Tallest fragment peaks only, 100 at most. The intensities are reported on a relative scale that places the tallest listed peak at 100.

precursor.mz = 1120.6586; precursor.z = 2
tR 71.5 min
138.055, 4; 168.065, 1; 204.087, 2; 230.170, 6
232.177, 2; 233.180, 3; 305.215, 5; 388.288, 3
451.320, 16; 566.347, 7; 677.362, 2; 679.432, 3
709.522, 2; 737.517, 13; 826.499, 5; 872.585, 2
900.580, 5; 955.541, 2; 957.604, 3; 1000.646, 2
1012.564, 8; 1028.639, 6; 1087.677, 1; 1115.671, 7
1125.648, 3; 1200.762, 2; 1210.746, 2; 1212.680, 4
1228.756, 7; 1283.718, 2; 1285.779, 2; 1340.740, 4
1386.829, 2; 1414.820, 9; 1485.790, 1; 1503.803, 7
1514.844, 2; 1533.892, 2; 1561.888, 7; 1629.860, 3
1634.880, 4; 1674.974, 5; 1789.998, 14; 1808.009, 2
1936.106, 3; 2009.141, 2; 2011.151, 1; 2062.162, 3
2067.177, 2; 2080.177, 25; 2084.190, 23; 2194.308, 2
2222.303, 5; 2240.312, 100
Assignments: y1 at 451.320, y2 at 566.347, y3 at 679.432, y4 at 826.499, y5 at 955.541, y6 at 1012.564, y7 at 1125.648, y8 at 1212.680, y9 at 1283.718, y10 at 1340.740, y11 at 1503.803, b1 at 737.517, b2 at 900.580, b3 at 957.604, b4 at 1028.639, b5 at 1115.671, b6 at 1228.756, b7 at 1285.779, b8 at 1414.820, b9 at 1561.888, b10 at 1674.974, b11 at 1789.998, y11-18 at 1485.790, b6-18 at 1210.746, a1 at 709.522, a2 at 872.585, a4 at 1000.646, a5 at 1087.677, a6 at 1200.762, a8 at 1386.829, a9 at 1533.892, prec at 2240.312, tag ion at 305.215
Assignment: [TMTpro]-K[TMTpro]YGASIGEFIDK[TMTpro]
Conf.: 99%
Error: -0.3 ppm | Explained intensity: 72% | Bonds covered: 11 of 11 | Protein's organism: Rattus norvegicus | Measured neutral mass: 2239.303 Da

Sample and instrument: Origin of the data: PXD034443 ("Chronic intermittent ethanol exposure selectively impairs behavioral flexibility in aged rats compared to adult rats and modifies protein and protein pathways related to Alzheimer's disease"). The analysed material came from Rattus norvegicus. Conditions of this sample: material: hippocampus; time: young adult (8 weeks old at start); tmt mix: ethanol gavage and water gavage rats; fraction: 11. Proteins were digested with trypsin. The mass spectrometer was Q Exactive HF.